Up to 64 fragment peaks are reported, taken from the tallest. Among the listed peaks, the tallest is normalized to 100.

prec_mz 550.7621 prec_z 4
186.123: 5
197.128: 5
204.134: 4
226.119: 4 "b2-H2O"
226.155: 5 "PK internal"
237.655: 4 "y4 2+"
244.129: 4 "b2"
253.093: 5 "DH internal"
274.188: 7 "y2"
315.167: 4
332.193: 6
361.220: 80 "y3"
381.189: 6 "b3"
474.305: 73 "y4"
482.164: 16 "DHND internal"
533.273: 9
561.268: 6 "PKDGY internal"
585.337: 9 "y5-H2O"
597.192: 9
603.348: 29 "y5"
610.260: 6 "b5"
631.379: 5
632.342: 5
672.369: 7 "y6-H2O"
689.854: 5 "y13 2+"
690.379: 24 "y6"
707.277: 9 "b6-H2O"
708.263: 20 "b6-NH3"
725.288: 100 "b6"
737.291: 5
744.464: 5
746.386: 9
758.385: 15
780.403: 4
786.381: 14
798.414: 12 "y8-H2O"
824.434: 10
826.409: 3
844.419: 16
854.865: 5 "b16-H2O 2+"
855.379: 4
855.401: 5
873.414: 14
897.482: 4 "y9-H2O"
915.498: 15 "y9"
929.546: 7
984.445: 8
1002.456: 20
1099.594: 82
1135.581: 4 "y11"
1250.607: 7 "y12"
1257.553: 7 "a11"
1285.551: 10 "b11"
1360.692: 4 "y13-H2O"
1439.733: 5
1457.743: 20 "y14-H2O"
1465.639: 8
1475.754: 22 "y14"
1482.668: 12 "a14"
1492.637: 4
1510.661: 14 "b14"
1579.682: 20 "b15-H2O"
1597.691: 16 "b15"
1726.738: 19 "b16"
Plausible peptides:
  KDHNDDPKDGYVS[Dehydrated]GSEISVR [80%]
  KDHNDDPKDGYVSGS[Dehydrated]EISVR [10%]
Too few site-determining ions to place the modification firmly.
From protein: Nucleoporin NUP159 (NUP159, P40477)
Species: Saccharomyces cerevisiae

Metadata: Sample organism: Saccharomyces cerevisiae. Sample conditions: material: affinity pull-down eluate. The sample was digested using trypsin. Recorded on Orbitrap Fusion Lumos. Where isotope peaks gave a fragment's charge, it was converted to its singly charged m/z.